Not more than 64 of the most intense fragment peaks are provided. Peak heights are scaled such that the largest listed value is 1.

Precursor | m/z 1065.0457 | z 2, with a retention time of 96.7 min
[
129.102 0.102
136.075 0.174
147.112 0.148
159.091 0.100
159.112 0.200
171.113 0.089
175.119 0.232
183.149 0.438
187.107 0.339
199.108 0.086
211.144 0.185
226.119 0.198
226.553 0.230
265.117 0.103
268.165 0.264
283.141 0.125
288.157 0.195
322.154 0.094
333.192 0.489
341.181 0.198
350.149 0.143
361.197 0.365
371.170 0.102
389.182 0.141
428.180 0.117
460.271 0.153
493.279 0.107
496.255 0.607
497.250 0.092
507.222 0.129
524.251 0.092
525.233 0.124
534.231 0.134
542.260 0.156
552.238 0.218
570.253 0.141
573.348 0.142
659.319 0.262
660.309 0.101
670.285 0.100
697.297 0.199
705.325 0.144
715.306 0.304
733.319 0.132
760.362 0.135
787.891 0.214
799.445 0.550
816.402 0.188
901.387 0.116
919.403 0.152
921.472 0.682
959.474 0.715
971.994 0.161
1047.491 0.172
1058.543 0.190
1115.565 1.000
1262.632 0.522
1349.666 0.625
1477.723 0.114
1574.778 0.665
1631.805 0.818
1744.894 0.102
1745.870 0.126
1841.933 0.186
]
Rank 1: SVTPIGPQSFGVC(cam)PELVWR, 99%
Explained intensity: 64% | Cleavages seen: 16 of 18 | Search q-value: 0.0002 | Observed mass: 2128.077 Da | Order not fixed by the main ion series: S1-V2, P14-E15
What each peak is: imm(W) (159.091) | a2 (159.112) | IG internal (171.113) | y1 (175.119) | PI-28 internal (183.149) | b2 (187.107) | TP internal (199.108) | PI internal (211.144) | PQ internal (226.119) | PIG internal (268.165) | GPQ internal (283.141) | b3 (288.157) | y2 (361.197) | y3 (460.271) | PIGPQ internal (493.279) | y4 (573.348) | y13^2 (787.891) | y6 (799.445) | y14^2 (816.402) | y16^2 (921.472) | y7 (959.474) | y17^2 (971.994) | y8 (1058.543) | y9 (1115.565) | y10 (1262.632) | y11 (1349.666) | y12 (1477.723) | y13 (1574.778) | y14 (1631.805) | y15 (1744.894) | y16 (1841.933)

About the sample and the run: Sample from Fervidobacterium pennivorans DSM 9078. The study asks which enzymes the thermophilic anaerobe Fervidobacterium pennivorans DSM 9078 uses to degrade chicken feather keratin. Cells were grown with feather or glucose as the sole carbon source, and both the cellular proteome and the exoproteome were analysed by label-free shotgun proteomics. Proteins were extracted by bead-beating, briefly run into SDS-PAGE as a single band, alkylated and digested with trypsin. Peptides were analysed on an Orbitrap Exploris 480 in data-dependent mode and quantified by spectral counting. Recorded for this sample: strain: DSM 9078; genome: CP003260. Protease for the digest: trypsin. Spectra were acquired on Orbitrap Exploris 480.